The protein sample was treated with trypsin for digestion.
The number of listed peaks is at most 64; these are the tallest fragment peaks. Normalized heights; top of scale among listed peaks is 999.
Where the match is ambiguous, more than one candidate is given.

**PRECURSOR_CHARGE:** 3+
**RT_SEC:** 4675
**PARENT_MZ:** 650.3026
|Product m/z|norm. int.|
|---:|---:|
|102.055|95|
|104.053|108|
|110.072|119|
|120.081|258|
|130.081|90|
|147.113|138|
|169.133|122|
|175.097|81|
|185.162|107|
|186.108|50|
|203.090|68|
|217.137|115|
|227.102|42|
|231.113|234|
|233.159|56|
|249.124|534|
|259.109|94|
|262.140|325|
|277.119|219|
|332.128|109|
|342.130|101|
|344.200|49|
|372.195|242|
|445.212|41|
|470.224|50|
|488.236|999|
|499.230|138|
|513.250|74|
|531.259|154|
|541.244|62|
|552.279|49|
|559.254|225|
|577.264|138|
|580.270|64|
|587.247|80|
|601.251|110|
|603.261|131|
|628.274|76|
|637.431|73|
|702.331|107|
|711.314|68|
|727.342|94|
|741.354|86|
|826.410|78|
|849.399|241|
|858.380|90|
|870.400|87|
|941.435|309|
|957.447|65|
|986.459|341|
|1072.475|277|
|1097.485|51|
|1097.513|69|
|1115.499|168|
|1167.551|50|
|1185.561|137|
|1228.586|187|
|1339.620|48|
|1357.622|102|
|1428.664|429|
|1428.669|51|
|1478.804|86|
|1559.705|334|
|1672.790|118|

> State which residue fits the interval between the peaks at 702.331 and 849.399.
Here the gap is 147.068, a match for phenylalanine (F) with its residue mass of 147.068.

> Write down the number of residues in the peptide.
Number of residues: 16.

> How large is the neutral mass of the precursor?
First m/z − 1.00728, then × 3: 1947.886 Da.

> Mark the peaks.
147.113 = y1, 262.140 = y2, 488.236 = y4, 603.261 = y5, 702.331 = y6, 849.399 = y7, 986.459 = y8, 1115.499 = y9, 1228.586 = y10, 1357.622 = y11, 1428.664 = y12, 1559.705 = y13, 1672.790 = y14, 277.119 = b2, 470.224 = y4-18, 1097.485 = y9-18, 1339.620 = y11-18, 259.109 = b2-18, 372.195 = b3-18, 102.055 = a1, 249.124 = a2, 227.102 = int. PE, 332.128 = int. MAE, 342.130 = int. DPE, 445.212 = int. LMAE, 499.230 = int. HFVD, 513.250 = int. EHFV, 104.053 = imm(M), 110.072 = imm(H), 120.081 = imm(F)

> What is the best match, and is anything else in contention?
EFLMAEIEHFVDPEDK [secure]

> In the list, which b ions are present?
b2.

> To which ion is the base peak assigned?
m/z 488.236: y4, the last 4 residues (PEDK), charge 1+.

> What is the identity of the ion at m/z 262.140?
It is y2 at m/z 262.140: the last 2 residues (DK), charge 1+.

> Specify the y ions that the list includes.
y1, y2, y4, y5, y6, y7, y8, y9, y10, y11, y12, y13 and y14.